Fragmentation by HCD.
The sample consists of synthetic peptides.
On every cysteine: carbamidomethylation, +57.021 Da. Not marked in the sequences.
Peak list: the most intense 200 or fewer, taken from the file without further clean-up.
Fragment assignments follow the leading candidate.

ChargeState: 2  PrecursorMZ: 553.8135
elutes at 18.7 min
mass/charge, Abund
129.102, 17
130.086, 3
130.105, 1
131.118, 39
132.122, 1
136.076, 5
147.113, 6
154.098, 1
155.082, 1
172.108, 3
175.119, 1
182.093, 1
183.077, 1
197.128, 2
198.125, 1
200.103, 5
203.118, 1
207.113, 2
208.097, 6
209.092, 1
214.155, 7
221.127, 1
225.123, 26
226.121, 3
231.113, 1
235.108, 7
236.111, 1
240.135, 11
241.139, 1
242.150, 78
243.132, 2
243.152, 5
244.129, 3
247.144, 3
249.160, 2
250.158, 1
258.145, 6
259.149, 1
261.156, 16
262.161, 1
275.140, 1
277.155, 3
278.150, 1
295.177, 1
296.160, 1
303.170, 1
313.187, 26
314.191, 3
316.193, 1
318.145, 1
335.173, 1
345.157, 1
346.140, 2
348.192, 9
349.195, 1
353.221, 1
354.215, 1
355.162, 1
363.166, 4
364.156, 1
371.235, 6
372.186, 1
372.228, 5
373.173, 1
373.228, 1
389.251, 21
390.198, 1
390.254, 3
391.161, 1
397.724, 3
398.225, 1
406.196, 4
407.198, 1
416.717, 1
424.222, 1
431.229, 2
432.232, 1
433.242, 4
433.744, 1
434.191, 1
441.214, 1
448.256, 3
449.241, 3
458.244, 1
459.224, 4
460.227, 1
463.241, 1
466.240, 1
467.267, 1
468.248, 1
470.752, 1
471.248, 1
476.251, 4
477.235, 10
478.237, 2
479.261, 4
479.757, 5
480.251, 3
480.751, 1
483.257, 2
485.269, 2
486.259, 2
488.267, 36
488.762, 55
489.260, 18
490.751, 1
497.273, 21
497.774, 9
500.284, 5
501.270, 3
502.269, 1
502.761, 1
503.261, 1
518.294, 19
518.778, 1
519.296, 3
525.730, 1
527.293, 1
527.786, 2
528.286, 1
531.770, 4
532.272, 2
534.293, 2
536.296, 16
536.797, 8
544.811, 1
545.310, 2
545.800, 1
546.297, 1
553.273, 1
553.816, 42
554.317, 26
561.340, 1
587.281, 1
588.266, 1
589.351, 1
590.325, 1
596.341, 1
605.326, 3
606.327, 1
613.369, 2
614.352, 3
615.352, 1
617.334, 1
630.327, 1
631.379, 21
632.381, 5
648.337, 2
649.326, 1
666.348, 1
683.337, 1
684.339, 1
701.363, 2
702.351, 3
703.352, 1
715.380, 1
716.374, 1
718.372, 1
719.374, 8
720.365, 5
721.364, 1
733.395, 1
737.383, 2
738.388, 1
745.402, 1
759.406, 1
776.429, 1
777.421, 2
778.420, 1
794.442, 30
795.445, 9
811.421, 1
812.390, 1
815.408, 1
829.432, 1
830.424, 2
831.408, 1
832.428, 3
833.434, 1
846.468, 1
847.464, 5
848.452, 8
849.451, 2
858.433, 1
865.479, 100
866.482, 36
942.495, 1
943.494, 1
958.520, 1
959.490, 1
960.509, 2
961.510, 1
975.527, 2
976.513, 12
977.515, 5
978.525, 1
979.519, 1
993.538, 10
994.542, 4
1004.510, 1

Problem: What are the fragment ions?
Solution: 147.11 y_1 +K, 261.16 y_2 +N, 389.25 y_3 +K, 518.29 y_4 +E, 631.38 y_5 +L, 316.19 y_5++, 794.44 y_6 +Y, 397.72 y_6++, 865.48 y_7 +A, 433.24 y_7++, 993.54 y_8 +Q, 497.27 y_8++, 242.15 b_2 +IQ, 313.19 b_3 +A, 476.25 b_4 +Y, 718.37 b_6 +LE, 846.47 b_7 +K, 960.51 b_8 +N, 129.10 y_1-H2O, 130.09 y_1-NH3, 244.13 y_2-NH3, 372.23 y_3-NH3, 500.28 y_4-H2O, 501.27 y_4-NH3, 613.37 y_5-H2O, 614.35 y_5-NH3, 776.43 y_6-H2O, 777.42 y_6-NH3, 847.46 y_7-H2O, 848.45 y_7-NH3, 975.53 y_8-H2O, 976.51 y_8-NH3, 488.27 y_8-H2O++, 488.76 y_8-NH3++, 225.12 b_2-NH3, 295.18 b_3-H2O, 296.16 b_3-NH3, 458.24 b_4-H2O, 459.22 b_4-NH3, 943.49 b_8-NH3, 214.16 a_2, 448.26 a_4, 544.81 parent-H2O++, 553.82 parent++, 172.11 int. QA-CO, 200.10 int. QA, 207.11 int. AY-CO, 235.11 int. AY, 240.14 int. EK-H2O, 243.13 int. LE, 249.16 int. YL-CO, 258.15 int. EK, 277.16 int. YL, 348.19 int. AYL, 363.17 int. QAY, 372.19 int. EKN, 406.20 int. YLE, 477.24 int. AYLE, 485.27 int. LEKN, 534.29 int. YLEK, 136.08 imm. Y, 130.11 y_1-H2O M+1, 236.11 int. AY M+1, 241.14 int. EK-H2O M+1, 243.15 b_2 M+1, 259.15 int. EK M+1, 262.16 y_2 M+1, 314.19 b_3 M+1, 349.20 int. AYL M+1, 390.25 y_3 M+1, 398.23 y_6++ M+1, 407.20 int. YLE M+1, 433.74 y_7++ M+1, 460.23 b_4-NH3 M+1, 478.24 int. AYLE M+1, 489.26 y_8-NH3++ M+1, 497.77 y_8++ M+1, 502.27 y_4-NH3 M+1, 519.30 y_4 M+1, 554.32 parent++ M+1, 615.35 y_5-NH3 M+1, 632.38 y_5 M+1, 778.42 y_6-NH3 M+1, 795.45 y_6 M+1, 849.45 y_7-NH3 M+1, 866.48 y_7 M+1, 961.51 b_8 M+1, 977.52 y_8-NH3 M+1, 978.53 y_8-NH3 M+2, 994.54 y_8 M+1

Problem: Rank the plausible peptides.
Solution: IQAYLEKNK (prob. 99%)

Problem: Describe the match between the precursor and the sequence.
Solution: From the calculated m/z, 553.8139, an error of -0.6 ppm follows.

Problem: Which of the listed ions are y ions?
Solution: y1, y2, y3, y4, y5, y6, y7 and y8.

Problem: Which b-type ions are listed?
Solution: b2, b3, b4, b6, b7 and b8.

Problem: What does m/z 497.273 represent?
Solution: At m/z 497.273 the ion is y_8++, which denotes the last 8 residues (QAYLEKNK), charge 2+.